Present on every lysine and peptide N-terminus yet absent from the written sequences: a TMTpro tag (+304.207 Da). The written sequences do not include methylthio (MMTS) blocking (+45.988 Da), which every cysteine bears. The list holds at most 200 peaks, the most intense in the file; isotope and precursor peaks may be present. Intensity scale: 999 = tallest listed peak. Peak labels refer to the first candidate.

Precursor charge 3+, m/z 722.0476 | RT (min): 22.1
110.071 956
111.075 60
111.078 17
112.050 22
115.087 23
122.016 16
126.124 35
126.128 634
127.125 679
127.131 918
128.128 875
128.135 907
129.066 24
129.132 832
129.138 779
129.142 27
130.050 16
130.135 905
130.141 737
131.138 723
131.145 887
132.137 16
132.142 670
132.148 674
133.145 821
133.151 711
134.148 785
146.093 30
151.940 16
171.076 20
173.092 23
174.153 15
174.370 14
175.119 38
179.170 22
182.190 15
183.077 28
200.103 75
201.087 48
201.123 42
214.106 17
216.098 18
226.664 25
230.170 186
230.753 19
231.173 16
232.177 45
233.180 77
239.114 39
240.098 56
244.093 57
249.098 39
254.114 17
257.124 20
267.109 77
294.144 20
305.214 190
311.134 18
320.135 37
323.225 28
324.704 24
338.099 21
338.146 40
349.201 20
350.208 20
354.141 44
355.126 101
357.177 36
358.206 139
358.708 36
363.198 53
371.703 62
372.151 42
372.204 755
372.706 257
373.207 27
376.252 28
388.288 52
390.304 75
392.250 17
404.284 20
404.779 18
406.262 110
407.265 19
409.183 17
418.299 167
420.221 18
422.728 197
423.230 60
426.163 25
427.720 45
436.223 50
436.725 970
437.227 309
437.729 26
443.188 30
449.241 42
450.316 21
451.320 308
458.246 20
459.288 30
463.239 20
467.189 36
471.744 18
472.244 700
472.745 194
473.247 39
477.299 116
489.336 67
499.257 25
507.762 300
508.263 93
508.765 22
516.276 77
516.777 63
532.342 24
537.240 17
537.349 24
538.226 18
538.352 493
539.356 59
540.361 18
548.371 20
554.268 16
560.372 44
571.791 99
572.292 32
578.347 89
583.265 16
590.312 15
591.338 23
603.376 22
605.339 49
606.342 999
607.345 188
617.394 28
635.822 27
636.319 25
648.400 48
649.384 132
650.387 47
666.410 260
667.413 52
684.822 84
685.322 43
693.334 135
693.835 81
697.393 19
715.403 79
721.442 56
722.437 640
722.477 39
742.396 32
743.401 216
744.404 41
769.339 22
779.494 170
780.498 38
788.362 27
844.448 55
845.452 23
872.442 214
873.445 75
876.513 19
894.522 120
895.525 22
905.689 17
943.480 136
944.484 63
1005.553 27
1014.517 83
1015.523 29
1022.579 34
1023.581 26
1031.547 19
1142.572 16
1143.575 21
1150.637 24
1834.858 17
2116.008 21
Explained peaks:
- 606.34: b3
- 436.73: b5++
- 110.07: Imm-H
- 127.13: reporter
- 128.14: reporter
- 130.14: reporter
- 131.15: reporter
- 128.13: reporter
- 129.13: reporter
- 133.15: reporter
- 134.15: reporter
- 129.14: reporter
- 372.20: b4++
- 130.14: reporter
- 131.14: reporter
- 133.15: reporter
- 472.24: b6++
- 127.13: reporter
- 132.15: reporter
- 132.14: reporter
- 126.13: reporter
- 538.35: y2
- 437.23: b5++ isotope
- 451.32: y1
- 507.76: b7++
- 666.41: y3
- 372.71: b4++ isotope
- 743.40: b4
- 872.44: b5
- 472.75: b6++ isotope
- 305.21: intact tag
- 607.35: b3 isotope
- 779.49: y4
- 943.48: b6
- 693.33: b10++
- 649.38: y3-NH3
- 894.52: y5
- 477.30: b2
- 406.26: b1
- 571.79: b8++
- 508.26: b7++ isotope
- 578.35: a3
- 684.82: b10-NH3++
- 1014.52: b7
- 693.84: b10++ isotope
- 715.40: a4
- 267.11: internal EH
- 200.10: internal AQ
- 873.45: b5 isotope
- 944.48: b6 isotope
- 111.08: Imm-H isotope
- 539.36: y2 isotope
- 244.09: internal QD
- 844.45: a5
- 363.20: b4-H2O++
- 667.41: y3 isotope
- 648.40: y3-H2O
- 201.09: internal AE
- 650.39: y3-NH3 isotope
- 427.72: b5-H2O++
- 685.32: b10-NH3++ isotope
- 372.15: internal QQD
- 744.40: b4 isotope
- 338.15: internal AEH
- 239.11: internal EH-CO
- 473.25: b6++ 2nd isotope
- 249.10: internal EH-H2O
- 780.50: y4 isotope
- 320.14: internal AEH-H2O
- 357.18: internal QDL
- 467.19: internal AEHE
- 126.12: reporter
- 1022.58: y6
- 572.29: b8++ isotope
- 459.29: b2-H2O
- 443.19: internal AQQD
- 1015.52: b7 isotope
- 183.08: internal AE-H2O
- 1005.55: y6-NH3
- 129.14: reporter
- 373.21: b4++ 2nd isotope
- 635.82: b9++
- 437.73: b5++ 2nd isotope
- 1023.58: y6 isotope
- 636.32: b9++ isotope
- 324.70: y3-H2O++
- 1150.64: y7
- 845.45: a5 isotope
- 173.09: internal AE-CO
- 895.53: y5 isotope
- 508.77: b7++ 2nd isotope
- 1143.58: b8 isotope
- 257.12: internal QQ
- 463.24: b6-H2O++
- 407.27: b1 isotope
- 876.51: y5-H2O
- 216.10: internal QS
- 540.36: y2 2nd isotope
- 409.18: internal HEAA
- 132.14: reporter
- 1142.57: b8
Peptide call: TAEHEAAQQDLQSK
Confidence: confident, 99%
Mods: only the fixed ones | Bond coverage: 13 of 13 | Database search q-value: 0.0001 | Taxon: Homo sapiens | Measured neutral mass: 2163.121 Da | Stretches of unproven order: none

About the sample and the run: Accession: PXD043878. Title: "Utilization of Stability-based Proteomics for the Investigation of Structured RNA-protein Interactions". Taxon: Homo sapiens. Sample conditions: strain: LNCaP; material: nuclear lysate. The digesting enzyme was trypsin. The spectra come from Orbitrap Exploris 480, and fragmentation was by HCD.